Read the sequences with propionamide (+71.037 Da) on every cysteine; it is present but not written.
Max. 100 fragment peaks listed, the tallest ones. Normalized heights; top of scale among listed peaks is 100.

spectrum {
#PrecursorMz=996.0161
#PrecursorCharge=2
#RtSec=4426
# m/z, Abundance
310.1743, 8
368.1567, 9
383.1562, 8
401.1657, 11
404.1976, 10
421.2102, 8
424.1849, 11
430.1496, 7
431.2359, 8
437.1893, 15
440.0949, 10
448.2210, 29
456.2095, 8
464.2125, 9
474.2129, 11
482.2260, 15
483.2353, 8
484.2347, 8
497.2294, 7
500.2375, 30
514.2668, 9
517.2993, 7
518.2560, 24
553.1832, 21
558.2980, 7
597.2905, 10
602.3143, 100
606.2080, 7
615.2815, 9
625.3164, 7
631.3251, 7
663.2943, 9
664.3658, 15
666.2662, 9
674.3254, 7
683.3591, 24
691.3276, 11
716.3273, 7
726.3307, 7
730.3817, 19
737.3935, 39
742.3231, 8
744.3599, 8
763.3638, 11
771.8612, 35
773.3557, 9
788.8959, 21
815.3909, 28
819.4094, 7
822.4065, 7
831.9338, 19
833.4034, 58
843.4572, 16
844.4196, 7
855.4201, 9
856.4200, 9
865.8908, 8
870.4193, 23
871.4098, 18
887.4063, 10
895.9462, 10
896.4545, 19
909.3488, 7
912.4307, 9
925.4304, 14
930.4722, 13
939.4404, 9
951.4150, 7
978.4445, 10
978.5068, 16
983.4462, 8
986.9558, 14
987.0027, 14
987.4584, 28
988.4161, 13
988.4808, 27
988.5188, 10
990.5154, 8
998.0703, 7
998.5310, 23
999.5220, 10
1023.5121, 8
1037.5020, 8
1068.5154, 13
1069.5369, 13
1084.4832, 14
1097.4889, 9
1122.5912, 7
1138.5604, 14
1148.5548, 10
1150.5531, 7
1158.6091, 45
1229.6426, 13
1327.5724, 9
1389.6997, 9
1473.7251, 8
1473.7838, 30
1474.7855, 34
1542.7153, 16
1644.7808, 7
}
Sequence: VTETSPFAPAFLQPDDKK [99%]
Chemical formula: C91H139N21O29; Monoisotopic mass: 1990.0048 Da; Error: +6.5 ppm; Bonds covered: 9 of 17; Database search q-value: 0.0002; Protein match: Microtubule-associated protein 2 (MAP2, P11137); Protein positions: 334-351; Species: Homo sapiens; Neutral mass: 1990.018 Da
Interpreted peaks: 602.3143 [y5], 730.3817 [y6], 843.4572 [y7], 990.5154 [y8], 1158.6091 [y10], 1229.6426 [y11], 1473.7838 [y13], 737.3935 [y13^2], 895.9462 [y16^2], 518.2560 [b5], 833.4034 [b8], 930.4722 [b9], 1148.5548 [b11], 1389.6997 [b13], 500.2375 [b5-H2O], 597.2905 [b6-H2O], 744.3599 [b7-H2O], 815.3909 [b8-H2O], 912.4307 [b9-H2O], 987.0027 [p-H2O^2], 456.2095 [int. PDDK], 631.3251 [int. PFAPAF], 896.4545 [y16^2+i], 1474.7855 [y13+i]

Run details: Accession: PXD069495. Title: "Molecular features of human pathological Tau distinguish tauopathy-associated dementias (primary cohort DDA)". The sample was sourced from Homo sapiens. Sample conditions: material: cerebral cortex; clinical group: chronic traumatic encephalopathy; extract: sarkosyl-insoluble fraction. Protein digestion was performed with trypsin. The data come from timsTOF Pro.